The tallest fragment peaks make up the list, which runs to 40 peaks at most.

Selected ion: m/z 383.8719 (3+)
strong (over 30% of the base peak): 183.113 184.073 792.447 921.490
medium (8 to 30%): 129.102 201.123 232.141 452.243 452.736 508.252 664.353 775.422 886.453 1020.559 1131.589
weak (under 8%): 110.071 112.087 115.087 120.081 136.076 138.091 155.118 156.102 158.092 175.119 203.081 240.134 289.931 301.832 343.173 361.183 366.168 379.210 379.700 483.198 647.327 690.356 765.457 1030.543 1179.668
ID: EVEKRFEGR (near certain, 99%)
Modifications: none
Error: +0.0 ppm
Cleavages seen: 8 of 8
Protein match: FACT complex subunit SSRP1 (SSRP1, Q08945)
Protein positions: 293-301
Protein's organism: Homo sapiens
Measured neutral mass: 1148.594 Da
Order taken from the database: none
Peak labels: y1 at 175.119 | y2 at 232.141 | y3 at 361.183 | y4 at 508.252 | y5 at 664.353 | y6 at 792.447 | y7 at 921.490 | y8 at 1020.559 | y1-NH3 at 158.092 | y3-H2O at 343.173 | y5-NH3 at 647.327 | y6-NH3 at 775.422 | y7-H2O++ at 452.243 | y7-NH3++ at 452.736 | a2 at 201.123 | R-NH3 immonium at 112.087 | F immonium at 120.081

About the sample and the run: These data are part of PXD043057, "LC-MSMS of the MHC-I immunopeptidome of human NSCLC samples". The sample is from Homo sapiens. Recorded for this sample: material: lung tumor tissue; clinical group: non-small cell lung carcinoma; extract: MHC class I immunoprecipitation (W6/32), eluted peptides. Enzyme: none (no digestion step). Instrument used: orbitrap.